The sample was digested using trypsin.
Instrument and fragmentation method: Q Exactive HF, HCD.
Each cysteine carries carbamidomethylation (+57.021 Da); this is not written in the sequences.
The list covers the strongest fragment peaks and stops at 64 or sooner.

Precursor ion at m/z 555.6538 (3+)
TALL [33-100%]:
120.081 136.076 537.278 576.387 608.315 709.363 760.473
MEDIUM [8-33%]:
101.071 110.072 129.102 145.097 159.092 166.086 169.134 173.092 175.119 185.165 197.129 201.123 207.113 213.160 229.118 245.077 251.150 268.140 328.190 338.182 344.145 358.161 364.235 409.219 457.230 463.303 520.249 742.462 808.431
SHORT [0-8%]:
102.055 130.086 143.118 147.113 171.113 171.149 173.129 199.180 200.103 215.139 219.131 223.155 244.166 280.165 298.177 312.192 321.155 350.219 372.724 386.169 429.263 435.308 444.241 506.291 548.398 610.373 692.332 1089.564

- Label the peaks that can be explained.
  101.071,imm. Q
110.072,imm. H
136.076,imm. Y
145.097,int(TA-CO)
169.134,int(PV-CO)
173.092,int(TA)
173.129,int(VT-CO)
175.119,y1
185.165,a2
197.129,int(PV)
200.103,int(AQ)
201.123,int(VT)
213.160,b2
223.155,int(LH-CO)
251.150,int(LH)
280.165,int(LPS-H2O)
298.177,int(LPS)
321.155,y2-NH3
338.182,y2
350.219,int(VLH)
364.235,int(LHL)
409.219,y3
429.263,b8++
435.308,a4
444.241,y8-H2O++
463.303,b4
520.249,y4-NH3
537.278,y4
576.387,b5
608.315,y5
692.332,y6-NH3
709.363,y6
742.462,b7-H2O
760.473,b7
808.431,y7
1089.564,y10

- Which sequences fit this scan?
  IVLHLPSPVTAQAYR (0.99)

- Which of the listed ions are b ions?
  b2, b4, b5, b7 and b8.